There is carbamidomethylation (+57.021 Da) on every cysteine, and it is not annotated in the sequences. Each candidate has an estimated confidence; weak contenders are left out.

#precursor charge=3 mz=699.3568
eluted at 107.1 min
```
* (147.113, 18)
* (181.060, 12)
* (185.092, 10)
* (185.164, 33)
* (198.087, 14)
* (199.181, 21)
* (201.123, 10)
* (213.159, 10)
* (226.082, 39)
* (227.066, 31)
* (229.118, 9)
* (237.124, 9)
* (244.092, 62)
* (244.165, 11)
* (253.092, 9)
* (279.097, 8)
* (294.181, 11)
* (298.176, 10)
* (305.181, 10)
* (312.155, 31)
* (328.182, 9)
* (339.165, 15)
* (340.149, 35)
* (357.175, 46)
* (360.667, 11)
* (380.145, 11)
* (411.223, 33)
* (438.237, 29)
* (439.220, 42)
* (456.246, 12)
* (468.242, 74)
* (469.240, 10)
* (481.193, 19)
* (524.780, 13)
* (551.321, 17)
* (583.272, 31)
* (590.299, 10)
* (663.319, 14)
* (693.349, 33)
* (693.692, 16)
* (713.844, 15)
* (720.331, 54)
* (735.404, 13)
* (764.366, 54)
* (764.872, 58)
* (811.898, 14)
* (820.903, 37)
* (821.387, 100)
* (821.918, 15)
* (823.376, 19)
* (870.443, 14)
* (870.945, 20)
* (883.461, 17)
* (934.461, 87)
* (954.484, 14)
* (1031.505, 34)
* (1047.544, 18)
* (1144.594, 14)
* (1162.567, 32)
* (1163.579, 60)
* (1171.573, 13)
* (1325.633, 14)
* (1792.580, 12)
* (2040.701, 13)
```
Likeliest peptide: QDIVLTTYN[+0.9840]ILTHDYGTK, probability 99%
Modifications: deamidation on N9
Molecular formula: C94H146N22O32
Error: +0.6 ppm
Cleavages seen: 15 of 17
From protein: Helicase-like transcription factor (HLTF, Q14527)
Position in protein: 524-541
Measured neutral mass: 2095.049 Da
Residues the ladder does not order: Q1-D2, G16-T17
Ions assigned: y1 = 147.113 | y3 = 305.181 | y4 = 468.242 | y5 = 583.272 | y6 = 720.331 | y6^2 = 360.667 | y7 = 821.387 | y8 = 934.461 | y9 = 1047.544 | y10 = 1162.567 | y11 = 1325.633 | y11^2 = 663.319 | y12^2 = 713.844 | y13^2 = 764.366 | y14^2 = 820.903 | y15^2 = 870.443 | b2 = 244.092 | b3 = 357.175 | b4 = 456.246 | y14-18^2 = 811.898 | b2-18 = 226.082 | b2-17 = 227.066 | b3-18 = 339.165 | b3-17 = 340.149 | b4-18 = 438.237 | b4-17 = 439.220 | b5-18 = 551.321 | b9-18 = 1031.505 | b10-18 = 1144.594 | precursor-18^3 = 693.349 | internal-IV-28 = 185.164 | internal-DI-28 = 201.123 | internal-IV = 213.159 | internal-DI = 229.118 | internal-HD = 253.092 | internal-YN[+0.9840] = 279.097 | internal-TYN[+0.9840] = 380.145 | internal-TTYN[+0.9840] = 481.193 | y13^2+i = 764.872 | y15^2+i = 870.945

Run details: The origin of the sample is Homo sapiens. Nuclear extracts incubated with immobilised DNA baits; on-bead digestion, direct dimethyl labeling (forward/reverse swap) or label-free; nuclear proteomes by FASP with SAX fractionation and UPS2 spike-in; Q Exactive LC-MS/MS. Recorded for this sample: method: label-free. Protease used: trypsin. Peptide fragmentation: HCD.